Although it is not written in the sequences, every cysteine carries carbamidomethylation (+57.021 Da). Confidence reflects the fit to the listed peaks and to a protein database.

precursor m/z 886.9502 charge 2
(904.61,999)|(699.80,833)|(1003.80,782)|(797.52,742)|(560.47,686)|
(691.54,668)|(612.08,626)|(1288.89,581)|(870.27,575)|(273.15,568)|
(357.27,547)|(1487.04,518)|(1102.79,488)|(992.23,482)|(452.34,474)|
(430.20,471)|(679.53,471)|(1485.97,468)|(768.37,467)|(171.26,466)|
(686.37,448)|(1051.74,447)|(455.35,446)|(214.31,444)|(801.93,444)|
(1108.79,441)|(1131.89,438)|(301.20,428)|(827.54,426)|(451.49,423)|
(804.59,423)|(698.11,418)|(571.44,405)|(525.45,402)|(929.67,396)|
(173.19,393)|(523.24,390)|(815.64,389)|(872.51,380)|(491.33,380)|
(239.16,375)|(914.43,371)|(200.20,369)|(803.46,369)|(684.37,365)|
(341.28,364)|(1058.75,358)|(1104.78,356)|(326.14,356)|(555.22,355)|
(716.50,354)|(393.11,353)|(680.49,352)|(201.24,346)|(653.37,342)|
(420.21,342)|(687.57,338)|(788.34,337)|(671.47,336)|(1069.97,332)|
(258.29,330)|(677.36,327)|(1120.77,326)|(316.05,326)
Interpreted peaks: 214.31 -> a3, 357.27 -> b4, 671.47 -> b6, 716.50 -> y7, 803.46 -> y8, 904.61 -> y9, 1003.80 -> y10, 1102.79 -> y11, 1288.89 -> y12
Possible sequences:
1. AIGDQWVVTSGLQAGDR (90%)
Bond coverage: 7 of 16
Measured neutral mass: 1771.886 Da
Order not shown by the fragments: A1-D4, G11-R17

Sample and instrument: Peptides were produced with trypsin as the protease. Frag. method: HCD. MS2 resolution: low (0.5 m/z tolerance).